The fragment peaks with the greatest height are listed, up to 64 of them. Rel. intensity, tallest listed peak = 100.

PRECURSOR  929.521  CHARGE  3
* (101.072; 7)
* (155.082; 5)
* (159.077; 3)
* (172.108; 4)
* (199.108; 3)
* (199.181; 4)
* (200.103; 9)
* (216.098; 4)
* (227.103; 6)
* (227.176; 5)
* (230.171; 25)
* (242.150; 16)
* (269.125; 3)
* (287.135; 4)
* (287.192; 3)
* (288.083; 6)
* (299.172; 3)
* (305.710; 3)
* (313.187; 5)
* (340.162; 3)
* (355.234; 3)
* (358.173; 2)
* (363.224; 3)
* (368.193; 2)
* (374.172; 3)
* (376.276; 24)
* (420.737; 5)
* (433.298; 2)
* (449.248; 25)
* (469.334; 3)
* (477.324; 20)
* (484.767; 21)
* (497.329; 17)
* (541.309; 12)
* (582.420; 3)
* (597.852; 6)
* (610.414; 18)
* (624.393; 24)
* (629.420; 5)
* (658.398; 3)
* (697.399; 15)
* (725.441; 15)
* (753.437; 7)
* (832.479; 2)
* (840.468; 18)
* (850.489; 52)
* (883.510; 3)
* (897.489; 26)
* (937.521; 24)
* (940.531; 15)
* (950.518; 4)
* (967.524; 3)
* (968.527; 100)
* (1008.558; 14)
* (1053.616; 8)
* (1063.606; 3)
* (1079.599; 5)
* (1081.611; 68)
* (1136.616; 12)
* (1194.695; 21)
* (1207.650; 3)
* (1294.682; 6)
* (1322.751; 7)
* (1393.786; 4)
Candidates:
* [TMT6plex]-GPLLDDGALLQAVSAGAASPEFTK[TMT6plex], high, 99%
Modified residues: a TMT 6/10/11-plex tag on the N-terminus and a TMT 6/10/11-plex tag on K24
Chemical formula: C119[13C]8H206N28[15N]2O39
Theoretical neutral mass: 2785.5268 Da
Share of listed intensity explained: 84%
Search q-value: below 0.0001
Source protein: Protein FAM98A (Fam98a, Q3TJZ6)
Protein positions: 21-44
Protein's organism: Mus musculus
Residues the ladder does not order: P2-L3
Assignments: 376.276 is y1+, 477.324 is y2+, 624.393 is y3+, 753.437 is y4+, 850.489 is y5+, 937.521 is y6+, 1008.558 is y7+, 1079.599 is y8+, 1136.616 is y9+, 1207.650 is y10+, 1294.682 is y11+, 287.192 is b1+, 497.329 is b3+, 610.414 is b4+, 725.441 is b5+, 840.468 is b6+, 897.489 is b7+, 968.527 is b8+, 1081.611 is b9+, 1194.695 is b10+, 1322.751 is b11+, 1393.786 is b12+, 832.479 is y5-H2O+, 950.518 is b8-H2O+, 1063.606 is b9-H2O+, 469.334 is a3+, 582.420 is a4+, 940.531 is a8+, 1053.616 is a9+, 159.077 is SA internal, 172.108 is QA-CO internal, 199.108 is PE-CO internal, 199.181 is LL-CO internal, 200.103 is QA internal, 216.098 is SAG internal, 227.103 is PE internal, 227.176 is LL internal, 242.150 is LQ internal, 287.135 is SAGA internal, 288.083 is DDG internal, 299.172 is QAV internal, 313.187 is LQA internal, 355.234 is LLQ internal, 374.172 is PEF internal, 101.072 is immonium Q, 230.171 is intact tag

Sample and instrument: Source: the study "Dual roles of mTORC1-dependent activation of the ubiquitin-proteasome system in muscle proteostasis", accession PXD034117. The sample was obtained from Mus musculus. enzyme=trypsin. Instrument used: Q Exactive HF.